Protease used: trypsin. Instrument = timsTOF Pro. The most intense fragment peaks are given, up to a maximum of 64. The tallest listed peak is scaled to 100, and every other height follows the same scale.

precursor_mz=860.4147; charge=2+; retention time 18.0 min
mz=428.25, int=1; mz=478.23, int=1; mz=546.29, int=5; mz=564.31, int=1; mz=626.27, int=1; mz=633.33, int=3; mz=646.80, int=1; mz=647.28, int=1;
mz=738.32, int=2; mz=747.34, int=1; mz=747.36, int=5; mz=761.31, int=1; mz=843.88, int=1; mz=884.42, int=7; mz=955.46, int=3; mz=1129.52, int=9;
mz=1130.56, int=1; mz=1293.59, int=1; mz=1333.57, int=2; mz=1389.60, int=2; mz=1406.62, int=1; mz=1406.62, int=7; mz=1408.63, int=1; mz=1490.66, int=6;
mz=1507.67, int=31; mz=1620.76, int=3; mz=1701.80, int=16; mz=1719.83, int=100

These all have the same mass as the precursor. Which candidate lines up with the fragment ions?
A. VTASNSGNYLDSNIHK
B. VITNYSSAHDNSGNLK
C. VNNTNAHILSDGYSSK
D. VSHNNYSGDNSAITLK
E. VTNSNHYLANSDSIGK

Best fit: B
Match counts for b and y ions: 1 for A, 10 for B, 1 for C, 1 for D and 1 for E.

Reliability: 0.99
Fragment ions: {"428.25": "b4+", "478.23": "y9++", "646.80": "y12++", "747.36": "y7+", "884.42": "y8+", "955.46": "y9+", "1129.52": "y11+", "1389.60": "y13-NH3+", "1406.62": "y13+", "1507.67": "y14+", "1620.76": "y15+", "1719.83": "parent+"}